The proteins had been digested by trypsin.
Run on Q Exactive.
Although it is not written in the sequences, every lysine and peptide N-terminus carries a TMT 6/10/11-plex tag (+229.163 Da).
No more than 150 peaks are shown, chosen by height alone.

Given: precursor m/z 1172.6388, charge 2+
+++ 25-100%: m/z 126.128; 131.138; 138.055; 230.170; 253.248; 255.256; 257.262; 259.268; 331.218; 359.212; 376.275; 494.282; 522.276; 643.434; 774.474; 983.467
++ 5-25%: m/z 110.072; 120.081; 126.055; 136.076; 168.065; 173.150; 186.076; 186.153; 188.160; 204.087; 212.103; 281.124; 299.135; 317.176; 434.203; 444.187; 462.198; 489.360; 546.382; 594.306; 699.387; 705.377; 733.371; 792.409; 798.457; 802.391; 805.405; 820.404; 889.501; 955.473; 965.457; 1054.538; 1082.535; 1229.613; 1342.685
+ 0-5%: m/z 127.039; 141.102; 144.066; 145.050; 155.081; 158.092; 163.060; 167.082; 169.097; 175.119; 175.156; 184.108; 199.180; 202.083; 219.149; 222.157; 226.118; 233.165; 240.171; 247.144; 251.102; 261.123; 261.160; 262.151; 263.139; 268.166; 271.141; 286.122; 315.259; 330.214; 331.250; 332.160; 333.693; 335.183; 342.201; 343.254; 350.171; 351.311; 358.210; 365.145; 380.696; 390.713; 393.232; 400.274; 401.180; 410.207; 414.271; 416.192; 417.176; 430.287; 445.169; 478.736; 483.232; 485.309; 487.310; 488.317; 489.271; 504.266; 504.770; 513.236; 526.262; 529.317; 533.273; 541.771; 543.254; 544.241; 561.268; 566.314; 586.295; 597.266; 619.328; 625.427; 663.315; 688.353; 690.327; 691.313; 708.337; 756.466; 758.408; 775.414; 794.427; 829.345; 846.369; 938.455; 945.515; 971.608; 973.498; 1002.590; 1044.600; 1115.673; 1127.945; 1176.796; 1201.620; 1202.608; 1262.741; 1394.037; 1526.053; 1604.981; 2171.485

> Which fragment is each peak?
376.275 = y1 +K, 489.360 = y2 +L, 546.382 = y3 +G, 643.434 = y4 +P, 774.474 = y5 +M, 889.501 = y6 +D, 1002.590 = y7 +I, 1115.673 = y8 +L, 1262.741 = y9 +F, 359.212 = b1 +E, 522.276 = b2 +Y, 619.328 = b3 +P, 733.371 = b4 +N, 820.404 = b5 +S, 983.467 = b6 +Y, 1082.535 = b7 +V, 1229.613 = b8 +F, 1342.685 = b9 +L, 625.427 = y4-H2O, 504.266 = b2-H2O, 802.391 = b5-H2O, 965.457 = b6-H2O, 331.218 = a1, 494.282 = a2, 705.377 = a4, 792.409 = a5, 955.473 = a6, 1054.538 = a7, 155.081 = internal PG, 184.108 = internal PN-CO, 202.083 = internal NS, 212.103 = internal PN, 219.149 = internal VF-CO, 233.165 = internal FL-CO, 247.144 = internal VF, 251.102 = internal SY, 261.123 = internal YP, 261.160 = internal FL, 263.139 = internal YV, 268.166 = internal PGL, 281.124 = internal PNS-H2O, 286.122 = internal MPG, 299.135 = internal PNS, 332.160 = internal SYV-H2O, 342.201 = internal LID, 350.171 = internal SYV, 365.145 = internal NSY, 410.207 = internal YVF, 462.198 = internal YPNS, 489.271 = internal FLID, 561.268 = internal PNSYV, 708.337 = internal PNSYVF, 120.081 = immonium F, 136.076 = immonium Y, 230.170 = tag ion, 126.128 = tag reporter, 131.138 = tag reporter

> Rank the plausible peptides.
EYPNSYVFLIDMPGLK
Match probability: 99%

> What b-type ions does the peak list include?
b1, b2, b3, b4, b5, b6, b7, b8 and b9.

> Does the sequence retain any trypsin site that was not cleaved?
Zero missed sites.

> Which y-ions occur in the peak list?
y1, y2, y3, y4, y5, y6, y7, y8 and y9.